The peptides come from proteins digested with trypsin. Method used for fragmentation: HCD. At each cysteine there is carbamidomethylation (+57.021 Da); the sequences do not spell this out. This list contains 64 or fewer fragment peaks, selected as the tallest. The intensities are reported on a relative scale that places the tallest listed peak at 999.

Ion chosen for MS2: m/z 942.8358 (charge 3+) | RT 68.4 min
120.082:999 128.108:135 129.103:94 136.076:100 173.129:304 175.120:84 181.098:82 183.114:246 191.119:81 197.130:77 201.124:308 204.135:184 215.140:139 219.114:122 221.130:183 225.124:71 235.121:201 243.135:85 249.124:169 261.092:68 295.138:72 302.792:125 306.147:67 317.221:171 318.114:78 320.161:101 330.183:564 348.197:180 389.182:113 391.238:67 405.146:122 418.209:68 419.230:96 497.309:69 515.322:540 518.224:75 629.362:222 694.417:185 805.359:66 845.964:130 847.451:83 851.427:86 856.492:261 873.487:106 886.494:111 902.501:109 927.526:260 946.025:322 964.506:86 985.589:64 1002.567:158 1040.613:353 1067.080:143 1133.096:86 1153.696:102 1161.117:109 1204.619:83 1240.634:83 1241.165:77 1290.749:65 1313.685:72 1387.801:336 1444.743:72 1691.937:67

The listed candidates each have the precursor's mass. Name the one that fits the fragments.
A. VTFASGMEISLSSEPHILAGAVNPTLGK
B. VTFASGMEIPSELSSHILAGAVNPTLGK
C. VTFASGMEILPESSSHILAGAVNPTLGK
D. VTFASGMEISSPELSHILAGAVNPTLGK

VTFASGMEISLSSEPHILAGAVNPTLGK (A). The b and y ions that match come to 22 for A, 18 for B, 18 for C and 19 for D.

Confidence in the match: 99%
Peak assignments: Imm-F (120.08); b3-H2O (330.18); y5 (515.32); y11 (1040.61); y14 (1387.80); y19++ (946.03); b2 (201.12); a2 (173.13); y9 (856.49); y10 (927.53); b2-H2O (183.11); y6 (629.36); internal-PH (235.12); y14++ (694.42); y2 (204.14); internal-TF-CO (221.13); b3 (348.20); y3 (317.22); internal-TF (249.12); y20++ (1002.57); y21++ (1067.08); internal-TL (215.14); y17++ (845.96); internal-FA (219.11); internal-SGME (405.15); y23++ (1161.12); y18++ (902.50); y12 (1153.70); internal-TFA (320.16); b4 (419.23); y1-H2O (129.10); internal-EI (243.14); y24++ (1204.62); internal-FA-CO (191.12); internal-GME (318.11); internal-TL-H2O (197.13); y26++ (1313.69); internal-EI-H2O (225.12); y5-H2O (497.31); internal-ME (261.09); internal-FAS (306.15); y8-H2O++ (391.24); b8-H2O (805.36); y13 (1290.75)